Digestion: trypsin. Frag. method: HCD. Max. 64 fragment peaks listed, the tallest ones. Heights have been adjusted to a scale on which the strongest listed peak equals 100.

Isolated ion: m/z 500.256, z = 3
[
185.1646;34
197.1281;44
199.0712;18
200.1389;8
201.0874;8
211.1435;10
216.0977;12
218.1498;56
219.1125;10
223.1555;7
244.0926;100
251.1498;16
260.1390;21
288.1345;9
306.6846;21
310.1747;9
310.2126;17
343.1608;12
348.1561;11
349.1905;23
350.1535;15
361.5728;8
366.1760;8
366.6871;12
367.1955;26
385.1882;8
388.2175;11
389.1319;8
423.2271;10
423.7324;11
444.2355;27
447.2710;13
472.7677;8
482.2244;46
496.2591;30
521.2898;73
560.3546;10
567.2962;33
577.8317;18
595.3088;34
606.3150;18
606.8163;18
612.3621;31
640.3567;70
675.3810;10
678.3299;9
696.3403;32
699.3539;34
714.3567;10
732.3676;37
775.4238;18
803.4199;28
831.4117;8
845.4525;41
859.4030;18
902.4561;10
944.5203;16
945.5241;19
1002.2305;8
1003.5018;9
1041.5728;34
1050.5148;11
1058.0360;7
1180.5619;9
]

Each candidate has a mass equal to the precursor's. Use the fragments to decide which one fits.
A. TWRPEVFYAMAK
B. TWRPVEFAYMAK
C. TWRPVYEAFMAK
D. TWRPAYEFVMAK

Candidate C, TWRPVYEAFMAK. Looking at matched b and y ions, we get 6 for A, 8 for B, 13 for C and 6 for D.

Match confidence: near certain
Ion assignments: 200.1389 is y2-H2O; 218.1498 is y2; 260.1390 is a2; 288.1345 is b2; 348.1561 is EAF internal; 349.1905 is y3; 350.1535 is AFM internal; 444.2355 is b3; 496.2591 is y4; 567.2962 is y5; 606.3150 is y10 2+; 606.8163 is y10 2+ iso1; 612.3621 is a5; 640.3567 is b5; 678.3299 is y6-H2O; 696.3403 is y6; 699.3539 is y11 2+; 775.4238 is a6; 803.4199 is b6; 859.4030 is y7; 1003.5018 is b8